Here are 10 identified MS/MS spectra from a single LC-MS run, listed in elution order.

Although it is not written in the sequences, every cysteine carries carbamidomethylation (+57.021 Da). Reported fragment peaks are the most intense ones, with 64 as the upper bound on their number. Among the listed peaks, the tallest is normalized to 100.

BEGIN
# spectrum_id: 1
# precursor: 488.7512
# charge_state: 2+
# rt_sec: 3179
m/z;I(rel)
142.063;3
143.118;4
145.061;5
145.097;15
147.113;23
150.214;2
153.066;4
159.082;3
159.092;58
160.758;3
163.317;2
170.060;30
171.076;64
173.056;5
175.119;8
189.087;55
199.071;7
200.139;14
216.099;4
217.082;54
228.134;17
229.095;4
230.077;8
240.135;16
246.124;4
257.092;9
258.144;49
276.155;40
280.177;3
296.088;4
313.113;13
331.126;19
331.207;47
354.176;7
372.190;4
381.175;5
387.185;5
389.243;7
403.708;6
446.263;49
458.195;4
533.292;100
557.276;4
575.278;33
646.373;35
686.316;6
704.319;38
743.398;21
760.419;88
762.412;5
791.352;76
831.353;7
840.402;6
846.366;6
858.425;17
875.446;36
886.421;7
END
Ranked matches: {"TDNLSGIEK": "very strong"}
Elemental formula: C40H69N11O17
Organism: Bdellovibrio bacteriovorus
Measured neutral mass: 975.488 Da
Fragment assignments:
mz,ion
145.061,int SG
147.113,y1
189.087,a2
199.071,b2-H2O
200.139,int NL-CO
217.082,b2
228.134,int NL
230.077,int DN
258.144,y2-H2O
276.155,y2
313.113,b3-H2O
331.126,b3
372.190,int NLSG
387.185,int SGIE
389.243,y3
446.263,y4
533.292,y5
646.373,y6
743.398,y7-NH3
760.419,y7
858.425,y8-NH3
875.446,y8
Likely also present: WSEEDGVR (2+), giving y1 175.119, y3 331.207, y5 575.278, y6 704.319, y7 791.352

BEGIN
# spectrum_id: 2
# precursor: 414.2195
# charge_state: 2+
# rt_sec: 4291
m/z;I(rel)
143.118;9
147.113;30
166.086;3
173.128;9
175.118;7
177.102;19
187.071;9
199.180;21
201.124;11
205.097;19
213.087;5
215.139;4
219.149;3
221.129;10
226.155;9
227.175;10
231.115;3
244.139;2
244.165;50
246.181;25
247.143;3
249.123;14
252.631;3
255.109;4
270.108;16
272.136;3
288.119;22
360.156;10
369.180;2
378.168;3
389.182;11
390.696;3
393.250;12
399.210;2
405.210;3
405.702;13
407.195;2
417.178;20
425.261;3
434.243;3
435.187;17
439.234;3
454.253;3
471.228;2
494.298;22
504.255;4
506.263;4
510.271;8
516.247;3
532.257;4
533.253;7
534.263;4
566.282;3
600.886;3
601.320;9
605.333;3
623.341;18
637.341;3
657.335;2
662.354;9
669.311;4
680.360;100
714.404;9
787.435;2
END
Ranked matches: {"FGETFVK": "very strong"}
Elemental formula: C40H58N8O11
Measured neutral mass: 826.424 Da
Fragment assignments:
mz,ion
147.113,y1
177.102,a2
187.071,int GE
205.097,b2
219.149,int FV-CO
221.129,int TF-CO
231.115,int TF-H2O
246.181,y2
247.143,int FV
249.123,int TF
270.108,int GET-H2O
288.119,int GET
360.156,int ETF-H2O
378.168,int ETF
393.250,y3
405.210,precursor-H2O++
405.702,precursor-NH3++
407.195,a4
417.178,b4-H2O
435.187,b4
494.298,y4
605.333,y5-H2O
623.341,y5
662.354,y6-H2O
680.360,y6

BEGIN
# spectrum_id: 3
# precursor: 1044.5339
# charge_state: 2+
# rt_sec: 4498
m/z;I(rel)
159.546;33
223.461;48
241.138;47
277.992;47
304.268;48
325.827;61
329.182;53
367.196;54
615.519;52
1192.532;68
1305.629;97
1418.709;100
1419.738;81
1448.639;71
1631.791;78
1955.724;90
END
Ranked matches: {"ASVAQNVILNETKDDATGNK": "strong"}
Elemental formula: C86H146N26O34
Organism: Bdellovibrio bacteriovorus
Measured neutral mass: 2087.053 Da
Fragment assignments:
mz,ion
329.182,b4
1192.532,y11
1305.629,y12
1418.709,y13
1631.791,y15

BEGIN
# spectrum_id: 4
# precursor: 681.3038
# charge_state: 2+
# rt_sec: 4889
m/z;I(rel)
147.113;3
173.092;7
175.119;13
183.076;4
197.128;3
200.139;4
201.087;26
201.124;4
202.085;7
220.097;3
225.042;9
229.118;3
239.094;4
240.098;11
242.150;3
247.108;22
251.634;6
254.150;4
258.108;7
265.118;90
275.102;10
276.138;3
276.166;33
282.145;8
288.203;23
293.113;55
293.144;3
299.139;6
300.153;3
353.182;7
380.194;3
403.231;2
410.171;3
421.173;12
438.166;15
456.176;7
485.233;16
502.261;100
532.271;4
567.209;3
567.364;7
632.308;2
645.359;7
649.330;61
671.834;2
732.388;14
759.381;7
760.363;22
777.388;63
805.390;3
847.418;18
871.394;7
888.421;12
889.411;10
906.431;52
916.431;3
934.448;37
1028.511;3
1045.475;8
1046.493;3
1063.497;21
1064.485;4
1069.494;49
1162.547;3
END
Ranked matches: {"EYYEQFPETR": "very strong"}
Elemental formula: C62H84N14O21
Organism: Bdellovibrio bacteriovorus
Measured neutral mass: 1360.593 Da
Fragment assignments:
mz,ion
175.119,y1
240.098,int EQ-H2O
258.108,int EQ
265.118,a2
275.102,b2-H2O
276.166,y2
293.113,b2
380.194,y6-H2O++
421.173,int YEQ
438.166,b3-H2O
456.176,b3
485.233,y4-NH3
502.261,y4
567.209,b4-H2O
632.308,y5-NH3
649.330,y5
759.381,y6-H2O
760.363,y6-NH3
777.388,y6
888.421,y7-H2O
889.411,y7-NH3
906.431,y7
1069.494,y8

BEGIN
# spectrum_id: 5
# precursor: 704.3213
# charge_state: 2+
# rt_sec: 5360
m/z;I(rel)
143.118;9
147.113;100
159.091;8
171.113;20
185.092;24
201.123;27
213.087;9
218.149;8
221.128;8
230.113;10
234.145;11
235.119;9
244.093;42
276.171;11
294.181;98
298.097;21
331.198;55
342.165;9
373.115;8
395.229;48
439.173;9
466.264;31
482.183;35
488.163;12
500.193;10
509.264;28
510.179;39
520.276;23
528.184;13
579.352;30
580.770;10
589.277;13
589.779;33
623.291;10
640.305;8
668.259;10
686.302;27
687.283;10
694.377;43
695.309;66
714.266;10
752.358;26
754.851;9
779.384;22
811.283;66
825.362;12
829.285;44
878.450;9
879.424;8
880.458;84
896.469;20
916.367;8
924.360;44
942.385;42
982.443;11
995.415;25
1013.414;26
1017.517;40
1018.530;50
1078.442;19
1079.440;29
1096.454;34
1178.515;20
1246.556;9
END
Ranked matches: {"ETCHWDLATFK": "very strong"}
Elemental formula: C63H90N16O19S
Organism: Bdellovibrio bacteriovorus
Measured neutral mass: 1406.628 Da
Fragment assignments:
mz,ion
147.113,y1
159.091,imm(W)
213.087,b2-H2O
276.171,y2-H2O
294.181,y2
298.097,int CH
373.115,b3-H2O
395.229,y3
439.173,int HWD
466.264,y4
500.193,a4
509.264,y8++
510.179,b4-H2O
528.184,b4
579.352,y5
580.770,y9-NH3++
589.277,y9++
694.377,y6
695.309,precursor-H2O++
714.266,b5
811.283,b6-H2O
829.285,b6
880.458,y7
924.360,b7-H2O
942.385,b7
995.415,b8-H2O
1013.414,b8
1017.517,y8
1096.454,b9-H2O

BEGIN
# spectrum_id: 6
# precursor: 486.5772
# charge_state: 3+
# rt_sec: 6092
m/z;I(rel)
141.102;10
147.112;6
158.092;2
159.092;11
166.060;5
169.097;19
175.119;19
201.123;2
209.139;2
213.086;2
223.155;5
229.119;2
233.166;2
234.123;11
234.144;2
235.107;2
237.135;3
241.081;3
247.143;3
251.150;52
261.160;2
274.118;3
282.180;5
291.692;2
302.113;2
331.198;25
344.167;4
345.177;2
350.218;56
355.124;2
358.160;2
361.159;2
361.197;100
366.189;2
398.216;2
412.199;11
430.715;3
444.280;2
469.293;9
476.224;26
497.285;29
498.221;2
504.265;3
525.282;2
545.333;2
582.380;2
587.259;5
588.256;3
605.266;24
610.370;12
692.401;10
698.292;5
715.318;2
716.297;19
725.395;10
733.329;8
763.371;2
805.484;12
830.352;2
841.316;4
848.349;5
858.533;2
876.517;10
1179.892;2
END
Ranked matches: {"LHVFLDQEDWR": "very strong"}
Elemental formula: C67H96N18O19
Measured neutral mass: 1456.710 Da
Fragment assignments:
mz,ion
158.092,y1-NH3
159.092,imm(W)
175.119,y1
201.123,int LD-CO
209.139,int HV-CO
223.155,a2
229.119,int LD
233.166,int FL-CO
237.135,int HV
247.143,int VF
251.150,b2
261.160,int FL
274.118,int DW-CO
302.113,int DW
344.167,y2-NH3
350.218,b3
358.160,y5-H2O++
361.197,y2
469.293,a4
476.224,y3
497.285,b4
587.259,y4-H2O
605.266,y4
610.370,b5
715.318,y5-H2O
716.297,y5-NH3
725.395,b6
733.329,y5
848.349,y6

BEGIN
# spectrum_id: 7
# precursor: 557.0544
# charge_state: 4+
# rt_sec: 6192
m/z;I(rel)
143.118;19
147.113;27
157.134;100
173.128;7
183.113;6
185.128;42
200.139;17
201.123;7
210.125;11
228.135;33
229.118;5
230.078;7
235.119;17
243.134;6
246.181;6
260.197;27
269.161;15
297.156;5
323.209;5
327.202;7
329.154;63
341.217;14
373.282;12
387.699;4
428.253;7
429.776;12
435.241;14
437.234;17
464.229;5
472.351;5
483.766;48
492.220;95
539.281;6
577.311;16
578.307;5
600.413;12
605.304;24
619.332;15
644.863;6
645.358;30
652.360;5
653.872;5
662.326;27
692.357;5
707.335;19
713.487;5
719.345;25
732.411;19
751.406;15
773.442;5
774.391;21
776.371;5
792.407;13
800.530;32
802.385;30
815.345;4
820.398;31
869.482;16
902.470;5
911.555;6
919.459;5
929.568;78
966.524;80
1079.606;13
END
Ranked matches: {"RGDYLGGTVQVIPHITEEIK": "very strong"}
Elemental formula: C99H161N27O31
Organism: Bdellovibrio bacteriovorus
Measured neutral mass: 2224.188 Da
Fragment assignments:
mz,ion
147.113,y1
173.128,int TV-CO
183.113,int TV-H2O
200.139,int VQ-CO
201.123,int TV
228.135,int VQ
235.119,int PH
243.134,int EI
260.197,y2
327.202,int VQV
329.154,b3
341.217,int QVI
428.253,int TVQV
435.241,y7++
483.766,y8++
492.220,b4
577.311,a5
605.304,b5
619.332,y5
644.863,y11-H2O++
645.358,y11-NH3++
653.872,y11++
662.326,b6
707.335,int PHITEE
719.345,b7
732.411,y6
773.442,y14-H2O++
802.385,b8-H2O
820.398,b8
869.482,y7
919.459,b9
966.524,y8
1079.606,y9

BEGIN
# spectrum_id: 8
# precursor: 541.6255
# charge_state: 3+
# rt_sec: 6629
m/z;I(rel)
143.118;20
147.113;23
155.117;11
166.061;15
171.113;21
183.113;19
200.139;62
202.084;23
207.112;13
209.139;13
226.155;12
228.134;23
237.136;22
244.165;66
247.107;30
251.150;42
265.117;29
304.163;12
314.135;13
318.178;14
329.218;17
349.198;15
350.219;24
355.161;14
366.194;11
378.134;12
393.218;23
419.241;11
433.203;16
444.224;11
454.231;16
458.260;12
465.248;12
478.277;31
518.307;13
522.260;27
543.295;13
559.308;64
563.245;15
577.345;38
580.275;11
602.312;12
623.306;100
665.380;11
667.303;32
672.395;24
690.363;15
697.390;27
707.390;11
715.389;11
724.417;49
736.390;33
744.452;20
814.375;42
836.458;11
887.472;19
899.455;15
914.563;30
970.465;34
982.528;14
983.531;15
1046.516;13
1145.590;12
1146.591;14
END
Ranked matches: {"NLIHVFYLTEM(ox)VK": "very strong"}
Elemental formula: C76H119N17O20S
Measured neutral mass: 1621.855 Da
Fragment assignments:
mz,ion
147.113,y1
200.139,a2
228.134,b2
329.218,y3-CH4SO
350.219,int IHV
378.134,int TEM(ox)
393.218,y3
458.260,y4-CH4SO
478.277,b4
522.260,y4
559.308,y5-CH4SO
577.345,b5
623.306,y5
672.395,y6-CH4SO
707.390,b6-NH3
724.417,b6
736.390,y6
887.472,b7
899.455,y7
982.528,y8-CH4SO
983.531,b8-NH3
1046.516,y8
1145.590,y9
1146.591,y9 iso1

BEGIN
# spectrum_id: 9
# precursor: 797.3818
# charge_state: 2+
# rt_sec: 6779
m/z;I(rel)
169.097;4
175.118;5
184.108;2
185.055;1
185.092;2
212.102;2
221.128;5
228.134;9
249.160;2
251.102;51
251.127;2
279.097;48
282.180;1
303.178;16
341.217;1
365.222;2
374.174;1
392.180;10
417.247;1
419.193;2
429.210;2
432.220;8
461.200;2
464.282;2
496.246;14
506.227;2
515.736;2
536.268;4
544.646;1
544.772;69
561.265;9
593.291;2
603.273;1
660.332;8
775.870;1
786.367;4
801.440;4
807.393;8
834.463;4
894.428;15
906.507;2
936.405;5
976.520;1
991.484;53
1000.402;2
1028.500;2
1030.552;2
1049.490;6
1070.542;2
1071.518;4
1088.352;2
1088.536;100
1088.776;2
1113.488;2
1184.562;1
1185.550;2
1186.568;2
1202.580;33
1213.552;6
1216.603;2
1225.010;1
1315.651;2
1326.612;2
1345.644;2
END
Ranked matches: {"DYINPPSFVEEQR": "very strong"}
Elemental formula: C71H104N18O24
Organism: Bdellovibrio bacteriovorus
Measured neutral mass: 1592.749 Da
Fragment assignments:
mz,ion
175.118,y1
184.108,int NP-CO
185.092,int PS
212.102,int NP
228.134,int IN
251.102,a2
279.097,b2
303.178,y2
374.174,b3-H2O
392.180,b3
429.210,int PPSF
432.220,y3
496.246,y8++
506.227,b4
544.772,y9++
561.265,y4
603.273,b5
660.332,y5
807.393,y6
894.428,y7
991.484,y8
1071.518,y9-NH3
1088.536,y9
1184.562,y10-H2O
1185.550,y10-NH3
1202.580,y10
1315.651,y11

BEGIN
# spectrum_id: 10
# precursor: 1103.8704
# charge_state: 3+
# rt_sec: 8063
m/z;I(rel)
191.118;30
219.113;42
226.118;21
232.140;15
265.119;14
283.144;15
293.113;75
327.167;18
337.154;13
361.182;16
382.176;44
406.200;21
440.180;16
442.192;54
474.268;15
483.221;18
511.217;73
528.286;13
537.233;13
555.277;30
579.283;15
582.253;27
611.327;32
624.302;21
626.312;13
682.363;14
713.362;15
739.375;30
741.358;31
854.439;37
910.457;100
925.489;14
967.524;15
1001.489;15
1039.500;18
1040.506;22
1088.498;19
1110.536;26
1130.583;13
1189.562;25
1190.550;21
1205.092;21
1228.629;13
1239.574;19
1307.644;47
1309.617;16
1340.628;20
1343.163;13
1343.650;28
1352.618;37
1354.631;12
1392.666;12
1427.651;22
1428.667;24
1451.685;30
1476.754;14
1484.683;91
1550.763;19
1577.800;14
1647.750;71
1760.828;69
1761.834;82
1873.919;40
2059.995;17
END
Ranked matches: {"VGIGEANNFVQTAETDIVVYTSFDGDRYTK": "strong"}
Elemental formula: C146H221N37O51
Organism: Bdellovibrio bacteriovorus
Measured neutral mass: 3308.589 Da
Fragment assignments:
mz,ion
361.182,y6-H2O++
624.302,b7-NH3
682.363,y5
739.375,y6
1001.489,b10
1040.506,y18++
1088.498,y9
1189.562,y10
1352.618,y11
1451.685,y12
1550.763,y13
1760.828,y15-H2O
1761.834,y15-NH3
Likely also present: AFYEIAPQTDLWILYGSTEAEPMAHIEGR (3+), giving b2 219.113, y2 232.140, b3 382.176, y4 474.268, b4 511.217, y5 611.327, y8 910.457, y9 1039.500, y10 1110.536, y12 1340.628, y14 1484.683, y15 1647.750, y17 1873.919, y18 2059.995

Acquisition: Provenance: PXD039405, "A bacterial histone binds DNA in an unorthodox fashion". Recorded for this sample: organism: Bdellovibrio bacteriovorus; material: cells; extract: whole cell extract; method: Q Exactive, HCD, 120 min gradient. The peptides result from digestion with trypsin. Which fragmentation method? HCD.